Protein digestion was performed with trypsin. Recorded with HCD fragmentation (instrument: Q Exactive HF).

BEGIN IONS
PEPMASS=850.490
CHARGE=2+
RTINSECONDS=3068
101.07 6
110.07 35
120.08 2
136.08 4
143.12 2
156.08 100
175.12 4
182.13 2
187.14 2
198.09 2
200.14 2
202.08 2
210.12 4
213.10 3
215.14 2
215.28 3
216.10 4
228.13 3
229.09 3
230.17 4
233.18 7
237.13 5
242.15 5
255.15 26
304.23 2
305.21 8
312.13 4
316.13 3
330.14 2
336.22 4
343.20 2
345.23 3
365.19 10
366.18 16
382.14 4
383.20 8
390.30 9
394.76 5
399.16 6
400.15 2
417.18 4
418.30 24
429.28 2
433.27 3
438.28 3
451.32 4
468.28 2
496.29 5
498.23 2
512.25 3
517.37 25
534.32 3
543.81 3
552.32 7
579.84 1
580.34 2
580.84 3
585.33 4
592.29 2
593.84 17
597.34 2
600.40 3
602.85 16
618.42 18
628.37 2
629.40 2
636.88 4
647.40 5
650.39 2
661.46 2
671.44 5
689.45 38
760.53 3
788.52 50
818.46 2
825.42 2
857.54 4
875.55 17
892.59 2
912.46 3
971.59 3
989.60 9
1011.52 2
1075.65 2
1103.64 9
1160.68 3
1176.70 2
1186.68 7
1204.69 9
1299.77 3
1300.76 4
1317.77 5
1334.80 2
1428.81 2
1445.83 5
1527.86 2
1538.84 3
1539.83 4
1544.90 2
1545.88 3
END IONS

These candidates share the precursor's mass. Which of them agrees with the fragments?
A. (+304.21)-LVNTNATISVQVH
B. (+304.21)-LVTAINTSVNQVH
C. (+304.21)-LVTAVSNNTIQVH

C fits best.

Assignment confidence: 99%
Assigned peaks: imm. Q at 101.07 | imm. H at 110.07 | y(1) at 156.08 | int. TI-CO at 187.14 | int. NT-H2O at 198.09 | int. QV-CO at 200.14 | int. SN at 202.08 | int. TI at 215.14 | int. NT at 216.10 | int. QV at 228.13 | int. NN at 229.09 | y(2)-H2O at 237.13 | int. IQ at 242.15 | y(2) at 255.15 | intact tag at 305.21 | int. NNT-H2O at 312.13 | int. SNN at 316.13 | int. NNT at 330.14 | int. TIQ at 343.20 | y(3)-H2O at 365.19 | y(3)-NH3 at 366.18 | y(3) at 383.20 | a(1) at 390.30 | int. SNNT at 417.18 | b(1) at 418.30 | y(4) at 496.29 | b(2) at 517.37 | y(5) at 597.34 | b(3)-H2O at 600.40 | b(3) at 618.42 | a(4) at 661.46 | b(4)-H2O at 671.44 | b(4) at 689.45 | a(5) at 760.53 | b(5) at 788.52 | y(7) at 825.42 | b(6)-H2O at 857.54 | b(6) at 875.55 | y(8) at 912.46 | b(7)-H2O at 971.59 | b(7) at 989.60 | y(9) at 1011.52 | a(8) at 1075.65 | b(8) at 1103.64 | a(9) at 1176.70 | b(9)-H2O at 1186.68 | b(9) at 1204.69 | b(10)-H2O at 1299.77 | b(10)-H2O isotope at 1300.76 | b(10) at 1317.77 | b(11)-NH3 at 1428.81 | b(11) at 1445.83 | b(12)-NH3 at 1527.86 | b(12) at 1544.90